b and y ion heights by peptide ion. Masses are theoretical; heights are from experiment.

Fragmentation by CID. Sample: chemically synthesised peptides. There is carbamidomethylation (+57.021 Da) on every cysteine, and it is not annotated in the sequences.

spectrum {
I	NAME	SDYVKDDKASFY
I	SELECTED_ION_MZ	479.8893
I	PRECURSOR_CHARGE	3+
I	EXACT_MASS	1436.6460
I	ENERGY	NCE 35
# ProductMz	norm. int.	Ion
182.081	16.7	y1
203.066	16.2	b2
297.150	0.3	b5²⁺
308.160	0.1	y5²⁺
329.150	1.7	y2
354.664	0.7	b6²⁺
365.674	0.1	y6²⁺
366.130	7.6	b3
416.182	0.5	y3
423.187	0.5	y7²⁺
465.198	13.6	b4
487.219	3.8	y4
487.235	3.8	y8²⁺
511.743	0.5	b9²⁺
536.769	21.0	y9²⁺
555.259	1.7	b10²⁺
593.293	0.7	b5
615.314	2.4	y5
618.301	100.0	y10²⁺
628.793	31.1	b11²⁺
675.814	12.4	y11²⁺
708.320	0.6	b6
730.341	0.8	y6
823.347	1.3	b7
845.368	1.3	y7
951.442	0.2	b8
973.463	0.5	y8
1022.479	0.2	b9
1109.511	0.1	b10
}

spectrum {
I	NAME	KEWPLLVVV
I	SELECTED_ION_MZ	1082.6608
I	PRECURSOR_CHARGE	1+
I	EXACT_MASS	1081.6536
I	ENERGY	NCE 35
# ProductMz	norm. int.	Ion
316.223	0.2	y3
444.224	3.3	b3
541.277	0.5	b4
542.391	0.4	y5
639.444	15.9	y6
654.361	7.1	b5
767.445	32.2	b6
825.523	12.0	y7
866.513	94.6	b7
954.566	1.0	y8
965.582	100.0	b8
}

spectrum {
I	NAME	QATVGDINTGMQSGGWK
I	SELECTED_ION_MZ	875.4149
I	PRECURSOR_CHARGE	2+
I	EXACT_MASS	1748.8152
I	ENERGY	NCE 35
# ProductMz	norm. int.	Ion
301.151	5.1	b3
333.192	4.9	y2
390.214	3.9	y3
400.219	6.4	b4
447.235	11.4	y4
457.241	1.3	b5
476.221	0.4	y9²⁺
533.243	0.3	y10²⁺
534.267	28.7	y5
572.267	8.2	b6
662.326	28.5	y6
675.809	10.6	y13²⁺
685.352	8.3	b7
725.343	11.9	y14²⁺
775.867	20.9	y15²⁺
793.366	17.0	y7
799.394	7.0	b8
811.386	10.1	y16²⁺
850.388	47.6	y8
900.442	4.6	b9
951.435	44.8	y9
957.464	0.9	b10
1065.478	100.0	y10
1088.504	4.7	b11
1178.562	44.9	y11
1216.563	5.7	b12
1293.589	20.5	y12
1303.595	3.4	b13
1350.611	66.7	y13
1360.616	2.6	b14
1417.638	2.9	b15
1449.679	19.7	y14
1550.727	9.5	y15
1603.717	3.6	b16
1621.764	0.7	y16
}

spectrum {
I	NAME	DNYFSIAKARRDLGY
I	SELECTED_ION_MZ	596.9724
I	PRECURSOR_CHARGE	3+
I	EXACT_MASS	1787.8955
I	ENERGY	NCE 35
# ProductMz	norm. int.	Ion
182.081	0.5	y1
230.077	9.1	b2
239.103	0.4	y2
312.161	0.1	y5²⁺
352.187	0.3	y3
390.212	0.2	y6²⁺
393.140	5.7	b3
425.730	2.7	y7²⁺
470.232	0.1	b8²⁺
489.778	1.4	y8²⁺
525.296	4.4	y9²⁺
540.209	1.1	b4
581.838	3.9	y10²⁺
583.801	0.1	b10²⁺
623.315	0.3	y5
625.354	31.9	y11²⁺
661.852	0.4	b11²⁺
698.888	100.0	y12²⁺
719.365	2.9	b12²⁺
740.325	0.7	b6
775.907	0.4	b13²⁺
779.416	0.4	y6
780.420	47.8	y13²⁺
804.418	6.0	b14²⁺
811.362	0.3	b7
837.442	1.3	y14²⁺
850.453	0.1	y7
939.457	0.1	b8
978.548	0.1	y8
1010.494	0.1	b9
1049.585	0.1	y9
}

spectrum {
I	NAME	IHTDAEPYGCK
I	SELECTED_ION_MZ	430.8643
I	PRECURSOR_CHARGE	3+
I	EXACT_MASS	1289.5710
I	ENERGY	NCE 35
# ProductMz	norm. int.	Ion
147.113	0.1	y1
154.075	0.1	y2²⁺
234.116	0.8	b4²⁺
251.150	0.2	b2
264.118	0.1	y4²⁺
269.635	0.9	b5²⁺
307.143	0.1	y2
312.644	100.0	y5²⁺
334.156	28.8	b6²⁺
352.198	0.4	b3
364.165	4.6	y3
377.165	0.2	y6²⁺
382.682	3.3	b7²⁺
464.214	2.3	b8²⁺
467.225	1.1	b4
470.197	0.1	y8²⁺
492.725	0.3	b9²⁺
520.721	0.6	y9²⁺
527.228	4.2	y4
538.262	6.8	b5
572.740	0.5	b10²⁺
589.251	0.1	y10²⁺
624.281	24.9	y5
667.305	37.4	b6
764.357	0.4	b7
927.421	0.1	b8
}

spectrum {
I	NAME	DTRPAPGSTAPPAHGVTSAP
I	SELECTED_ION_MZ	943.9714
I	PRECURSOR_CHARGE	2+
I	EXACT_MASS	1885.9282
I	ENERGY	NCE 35
# ProductMz	norm. int.	Ion
373.183	2.7	b3
375.187	0.8	y4
470.236	0.3	b4
474.256	1.7	y5
526.262	0.6	b11²⁺
531.277	0.3	y6
541.273	2.7	b5
553.285	1.8	y12²⁺
574.788	0.6	b12²⁺
596.801	0.2	y13²⁺
610.307	0.7	b13²⁺
638.326	0.7	b6
668.336	3.5	y7
678.836	3.2	b14²⁺
695.347	0.6	b7
707.347	9.2	b15²⁺
709.357	1.5	y16²⁺
739.373	2.3	y8
756.881	21.5	b16²⁺
782.379	1.1	b8
807.405	12.9	b17²⁺
835.934	8.0	y18²⁺
836.426	8.0	y9
850.921	14.8	b18²⁺
883.427	4.0	b9
886.440	100.0	b19²⁺
886.458	100.0	y19²⁺
933.479	17.0	y10
954.464	17.9	b10
1004.516	0.8	y11
1051.517	3.4	b11
1105.564	1.0	y12
1148.569	0.2	b12
1192.596	0.9	y13
1219.607	4.7	b13
1249.617	0.4	y14
1346.670	2.8	y15
1356.666	7.1	b14
1413.687	0.3	b15
1417.707	0.2	y16
1512.755	0.3	b16
1514.760	4.0	y17
}

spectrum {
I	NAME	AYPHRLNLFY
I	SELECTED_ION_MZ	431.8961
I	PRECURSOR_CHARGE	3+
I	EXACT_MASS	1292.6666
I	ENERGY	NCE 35
# ProductMz	norm. int.	Ion
182.081	16.3	y1
235.108	2.5	b2
235.113	2.5	b4²⁺
313.164	0.3	b5²⁺
329.150	1.5	y2
332.160	0.5	b3
413.235	7.4	y6²⁺
426.727	0.1	b7²⁺
442.234	0.1	y3
469.219	0.3	b4
481.764	0.1	y7²⁺
483.269	6.7	b8²⁺
530.290	13.0	y8²⁺
556.277	1.1	y4
556.804	100.0	b9²⁺
611.822	0.1	y9²⁺
625.320	0.4	b5
669.361	0.1	y5
965.532	0.1	b8
}

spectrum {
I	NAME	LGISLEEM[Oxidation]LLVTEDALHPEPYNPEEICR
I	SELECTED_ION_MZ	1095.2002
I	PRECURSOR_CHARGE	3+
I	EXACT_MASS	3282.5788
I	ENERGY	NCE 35
# ProductMz	norm. int.	Ion
335.150	1.3	y2
371.229	3.4	b4
402.189	0.4	y6²⁺
448.234	3.1	y3
459.211	1.5	y7²⁺
484.313	3.9	b5
540.743	2.0	y8²⁺
577.276	6.3	y4
589.269	3.8	y9²⁺
613.356	4.9	b6
653.790	1.3	y10²⁺
702.317	9.5	y11²⁺
706.319	2.1	y5
742.398	4.5	b7
770.846	20.0	y12²⁺
803.372	17.0	y6
827.388	7.3	y13²⁺
862.907	26.9	y14²⁺
889.434	10.2	b8
917.415	8.3	y7
920.420	23.9	y15²⁺
940.987	5.4	b17²⁺
984.941	26.4	y16²⁺
989.514	4.5	b18²⁺
1002.518	23.4	b9
1080.478	3.6	y8
1085.000	61.8	y18²⁺
1102.561	3.7	b20²⁺
1115.602	9.9	b10
1141.542	100.0	y19²⁺
1177.531	20.5	y9
1184.093	3.0	b21²⁺
1198.083	18.2	y20²⁺
1214.670	17.8	b11
1241.115	7.6	b22²⁺
1271.601	52.6	y21²⁺
1289.641	2.2	b23²⁺
1306.573	5.5	y10
1315.718	4.0	b12
1403.626	57.0	y11
1418.683	3.3	b25²⁺
1444.760	3.2	b13
1500.702	35.7	y25²⁺
1540.685	6.9	y12
1559.787	3.0	b14
1585.755	2.0	y27²⁺
1630.824	2.7	b15
1653.769	1.0	y13
1724.806	2.8	y14
1743.908	1.8	b16
1839.833	0.8	y15
1880.967	1.8	b17
1968.876	0.6	y16
}

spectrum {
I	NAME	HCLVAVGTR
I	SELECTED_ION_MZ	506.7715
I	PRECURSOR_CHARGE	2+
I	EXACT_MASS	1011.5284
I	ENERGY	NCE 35
# ProductMz	norm. int.	Ion
175.119	2.6	y1
252.150	0.6	y5²⁺
255.628	0.5	b4²⁺
276.167	3.2	y2
291.147	0.2	b5²⁺
298.097	42.1	b2
301.685	0.7	y6²⁺
333.188	9.6	y3
358.227	0.1	y7²⁺
369.192	0.3	b7²⁺
419.716	0.6	b8²⁺
432.257	10.0	y4
438.242	7.5	y8²⁺
503.294	0.3	y5
510.249	4.1	b4
581.286	5.2	b5
602.362	43.8	y6
680.355	7.4	b6
715.446	100.0	y7
737.376	1.2	b7
875.477	69.7	y8
}

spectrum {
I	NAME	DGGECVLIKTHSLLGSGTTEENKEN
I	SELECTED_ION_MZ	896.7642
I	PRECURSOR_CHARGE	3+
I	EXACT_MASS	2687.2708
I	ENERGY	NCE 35
# ProductMz	norm. int.	Ion
262.103	1.0	y2
317.146	0.3	y5²⁺
359.120	8.6	b4
390.198	6.5	y3
432.191	1.6	y7²⁺
504.241	15.2	y4
511.225	3.3	y9²⁺
519.150	9.9	b5
537.268	3.9	b10²⁺
583.252	8.5	y11²⁺
605.798	9.1	b11²⁺
618.219	22.9	b6
633.284	14.0	y5
649.314	23.8	b12²⁺
705.856	38.5	b13²⁺
731.303	51.3	b7
739.852	13.0	y14²⁺
762.326	86.8	y6
762.398	86.8	b14²⁺
790.909	22.4	b15²⁺
808.382	17.6	y15²⁺
834.425	33.6	b16²⁺
844.387	62.6	b8
858.905	68.3	y16²⁺
862.935	22.1	b17²⁺
863.374	42.5	y7
913.459	16.7	b18²⁺
922.953	25.0	y17²⁺
963.983	16.0	b19²⁺
964.422	30.4	y8
972.482	4.4	b9
979.495	32.0	y18²⁺
1021.443	42.5	y9
1028.504	35.2	b20²⁺
1036.037	32.1	y19²⁺
1073.530	11.9	b10
1085.571	27.6	y20²⁺
1093.026	47.9	b21²⁺
1108.475	32.0	y10
1150.047	37.2	b22²⁺
1165.497	100.0	y11
1165.586	100.0	y21²⁺
1210.589	7.6	b11
1214.095	34.7	b23²⁺
1230.108	2.0	y22²⁺
1258.619	1.4	y23²⁺
1278.581	51.2	y12
1278.616	51.2	b24²⁺
1297.620	5.6	b12
1391.665	7.2	y13
1410.705	5.1	b13
1478.697	8.9	y14
1523.789	3.5	b14
1580.810	1.1	b15
1716.803	0.2	y16
1724.864	0.3	b17
}

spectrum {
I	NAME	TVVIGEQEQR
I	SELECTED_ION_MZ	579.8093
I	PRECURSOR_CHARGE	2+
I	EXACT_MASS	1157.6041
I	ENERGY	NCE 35
# ProductMz	norm. int.	Ion
175.119	1.7	y1
201.123	19.6	b2
300.192	37.2	b3
303.178	5.6	y2
345.164	0.1	y5²⁺
373.675	0.4	y6²⁺
413.276	21.7	b4
430.217	9.1	y7²⁺
432.220	8.1	y3
470.297	5.5	b5
479.751	85.0	y8²⁺
529.285	0.9	y9²⁺
560.279	10.7	y4
599.340	3.7	b6
689.321	14.5	y5
727.398	4.7	b7
746.343	100.0	y6
856.441	6.3	b8
859.427	54.2	y7
958.495	38.7	y8
984.500	6.4	b9
1057.564	0.1	y9
}

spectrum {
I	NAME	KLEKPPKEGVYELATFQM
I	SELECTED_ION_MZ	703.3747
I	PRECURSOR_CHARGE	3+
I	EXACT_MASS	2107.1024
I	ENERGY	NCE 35
# ProductMz	norm. int.	Ion
242.186	1.7	b2
250.166	0.2	b4²⁺
278.117	8.4	y2
347.218	0.6	b6²⁺
371.229	1.9	b3
411.266	1.2	b7²⁺
425.185	6.0	y3
499.324	5.2	b4
504.298	2.3	b9²⁺
526.233	4.3	y4
553.832	4.9	b10²⁺
596.377	6.8	b5
597.270	3.2	y5
635.364	7.0	b11²⁺
693.429	3.7	b6
708.347	0.3	y12²⁺
710.354	1.4	y6
756.427	15.6	b13²⁺
756.874	15.6	y13²⁺
791.946	41.4	b14²⁺
805.400	3.0	y14²⁺
821.524	2.6	b7
839.397	1.7	y7
842.469	59.1	b15²⁺
869.448	3.0	y15²⁺
916.004	100.0	b16²⁺
933.969	4.0	y16²⁺
950.567	1.9	b8
980.033	98.5	b17²⁺
990.511	26.2	y17²⁺
1002.460	1.6	y8
1007.588	0.4	b9
1101.529	0.3	y9
1106.657	0.4	b10
1158.550	0.5	y10
1269.720	0.4	b11
1398.763	0.3	b12
1582.884	0.2	b14
}

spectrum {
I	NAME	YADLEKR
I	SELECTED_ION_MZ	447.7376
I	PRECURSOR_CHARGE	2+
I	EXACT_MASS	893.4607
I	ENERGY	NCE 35
# ProductMz	norm. int.	Ion
175.119	13.8	y1
235.108	23.8	b2
273.174	4.9	y4²⁺
303.214	68.7	y2
330.687	50.3	y5²⁺
350.135	29.7	b3
360.682	0.8	b6²⁺
366.206	45.2	y6²⁺
432.257	31.8	y3
463.219	4.2	b4
545.341	31.6	y4
592.261	26.3	b5
660.367	100.0	y5
720.356	2.5	b6
731.405	22.9	y6
}